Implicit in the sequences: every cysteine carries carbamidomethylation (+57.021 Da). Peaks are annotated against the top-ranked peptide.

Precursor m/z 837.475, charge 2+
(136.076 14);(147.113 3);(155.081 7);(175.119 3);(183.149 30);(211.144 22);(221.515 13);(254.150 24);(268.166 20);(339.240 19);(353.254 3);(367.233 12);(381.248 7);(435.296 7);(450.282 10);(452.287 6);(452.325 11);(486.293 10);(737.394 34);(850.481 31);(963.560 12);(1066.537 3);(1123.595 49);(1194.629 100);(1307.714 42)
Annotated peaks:
- y1, 147.113
- y3, 450.282
- y6, 737.394
- y7, 850.481
- y8, 963.560
- y9, 1123.595
- y10, 1194.629
- y11, 1307.714
- b3, 254.150
- b4, 367.233
- a4, 339.240
- int(GP), 155.081
- int(PL-CO), 183.149
- int(PL), 211.144
- int(GPL), 268.166
- int(GPLL), 381.248
Peptide call: VGPLLACIIGTQ(deam)FRK, 95%
Modifications: deamidation on Q12; Formula: C76H128N20O20S; Bond coverage: 9 of 14; From protein: Myeloperoxidase (MPO, P05164); Position in protein: 657-671; Stretches of unproven order: V1-P3, G10-Q12, F13-R14

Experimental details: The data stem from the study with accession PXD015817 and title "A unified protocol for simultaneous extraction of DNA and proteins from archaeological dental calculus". In terms of species, the sample is from Homo sapiens. Conditions of this sample: material: archaeological dental calculus. Proteolysis: trypsin. MS instrument: Q Exactive.